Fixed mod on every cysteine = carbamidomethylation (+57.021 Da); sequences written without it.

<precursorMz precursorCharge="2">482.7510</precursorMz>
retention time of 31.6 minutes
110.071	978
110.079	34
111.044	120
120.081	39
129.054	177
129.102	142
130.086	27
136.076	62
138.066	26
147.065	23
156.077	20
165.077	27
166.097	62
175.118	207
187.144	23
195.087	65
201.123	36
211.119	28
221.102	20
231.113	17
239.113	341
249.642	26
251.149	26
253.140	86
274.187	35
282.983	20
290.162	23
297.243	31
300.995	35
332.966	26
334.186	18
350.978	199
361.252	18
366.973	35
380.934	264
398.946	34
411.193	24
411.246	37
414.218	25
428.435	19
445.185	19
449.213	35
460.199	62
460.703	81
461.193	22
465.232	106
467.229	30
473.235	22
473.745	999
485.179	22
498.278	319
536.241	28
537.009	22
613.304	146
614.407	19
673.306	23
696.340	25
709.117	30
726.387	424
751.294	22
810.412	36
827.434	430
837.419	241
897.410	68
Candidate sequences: {"HTLDSHVR": "99%"}
Modifications: none | Chemical formula: C40H65N15O13 | Precursor mass error: -1.2 ppm | Bond coverage: 7 of 7 | Organism: Homo sapiens | Measured neutral mass: 963.487 Da | Residues whose order the peaks leave open: none
Peak assignments: 110.071 -> H immonium; 175.118 -> y1; 211.119 -> a2; 221.102 -> b2-18; 239.113 -> b2; 249.642 -> y4(2+); 274.187 -> y2; 334.186 -> b3-18; 411.246 -> y3; 414.218 -> y7(2+); 449.213 -> b4-18; 473.745 -> parent-18(2+); 498.278 -> y4; 536.241 -> b5-18; 613.304 -> y5; 673.306 -> b6-18; 726.387 -> y6; 810.412 -> y7-17; 827.434 -> y7

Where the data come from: Sampled organism(s): Homo sapiens. The peptide ions were fragmented by HCD.